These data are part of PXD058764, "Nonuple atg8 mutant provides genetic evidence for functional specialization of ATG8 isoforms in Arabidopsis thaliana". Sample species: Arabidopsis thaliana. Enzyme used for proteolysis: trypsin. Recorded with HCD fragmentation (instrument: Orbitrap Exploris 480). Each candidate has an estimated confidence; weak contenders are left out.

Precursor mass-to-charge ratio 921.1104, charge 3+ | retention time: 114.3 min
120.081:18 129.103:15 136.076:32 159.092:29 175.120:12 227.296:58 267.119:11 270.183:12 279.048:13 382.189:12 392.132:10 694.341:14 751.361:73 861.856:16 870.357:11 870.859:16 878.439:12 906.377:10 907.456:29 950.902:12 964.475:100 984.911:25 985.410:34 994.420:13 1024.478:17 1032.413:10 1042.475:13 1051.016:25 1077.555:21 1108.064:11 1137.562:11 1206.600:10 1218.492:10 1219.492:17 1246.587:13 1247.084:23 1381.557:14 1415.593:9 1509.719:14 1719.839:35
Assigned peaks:
175.120  y1 +R
694.341  y6
751.361  y7 +G
907.456  y9 +GV
964.475  y10 +G
1077.555  y11 +I
1206.600  y12 +E
1509.719  y15 +SSE
1719.839  y17 +PI
1051.016  y20++ +PFH
1246.587  y23++ +C[Methylthio]EL
270.183  b3 +VGI
1042.475  b9
1024.478  b9-H2O
129.103  a2
279.048  internal C[Methylthio]E
382.189  internal PFH
392.132  internal IC[Methylthio]E
120.081  imm F
1247.084  y23++ 13C
Putative peptide: VGIC[Methylthio]ELPFHPISSEEIGGVGGTC[Methylthio]VIR
Estimated confidence: 0.90
Elemental formula: C119H193N31O36S4
Precursor error: -0.5 ppm
Share of listed intensity explained: 57%
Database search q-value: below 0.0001
Stretches of unproven order: V1-I3, C4-L6, P7-H9, P10-I11, S12-E14, G18-V19, G21-I25